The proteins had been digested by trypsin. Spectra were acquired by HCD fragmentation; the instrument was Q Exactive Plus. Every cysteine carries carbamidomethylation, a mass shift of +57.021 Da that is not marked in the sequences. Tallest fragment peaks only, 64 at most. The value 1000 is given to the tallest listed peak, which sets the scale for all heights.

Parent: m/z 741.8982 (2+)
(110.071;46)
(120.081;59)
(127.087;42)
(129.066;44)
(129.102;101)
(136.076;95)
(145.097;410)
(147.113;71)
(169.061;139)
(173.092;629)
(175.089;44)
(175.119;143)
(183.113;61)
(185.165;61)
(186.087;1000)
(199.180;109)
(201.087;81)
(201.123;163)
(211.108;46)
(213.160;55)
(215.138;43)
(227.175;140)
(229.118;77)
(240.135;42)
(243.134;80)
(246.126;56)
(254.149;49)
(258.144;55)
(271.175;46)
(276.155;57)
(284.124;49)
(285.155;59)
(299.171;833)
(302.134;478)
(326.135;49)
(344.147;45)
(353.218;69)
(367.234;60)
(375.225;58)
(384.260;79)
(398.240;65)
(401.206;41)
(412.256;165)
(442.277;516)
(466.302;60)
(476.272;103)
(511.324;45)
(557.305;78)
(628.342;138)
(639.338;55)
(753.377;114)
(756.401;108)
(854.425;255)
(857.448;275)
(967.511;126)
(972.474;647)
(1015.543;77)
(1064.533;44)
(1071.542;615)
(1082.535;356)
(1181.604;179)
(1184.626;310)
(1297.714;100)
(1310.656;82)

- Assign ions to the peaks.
  169.061 = b2-NH3 | 175.119 = y1 | 185.165 = internal-LV-CO | 186.087 = b2 | 199.180 = internal-LL-CO | 213.160 = internal-LV | 227.175 = internal-LL | 271.175 = a3 | 299.171 = b3 | 384.260 = a4 | 412.256 = b4 | 442.277 = y4 | 511.324 = b5 | 557.305 = y5 | 628.342 = y6 | 756.401 = y7 | 857.448 = y8 | 972.474 = y9 | 1071.542 = y10 | 1184.626 = y11 | 1297.714 = y12

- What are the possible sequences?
  GQLLVDTQADGPIR
Est. probability: 0.99

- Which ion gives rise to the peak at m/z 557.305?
  The peak at m/z 557.305 comes from y5, that is, the last 5 residues (DGPIR), charge 1+.

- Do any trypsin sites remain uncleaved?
  Zero missed sites.

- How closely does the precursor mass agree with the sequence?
  That is an error of -1.3 ppm, since the calculated m/z is 741.8992.

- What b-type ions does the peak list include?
  b2, b3, b4 and b5.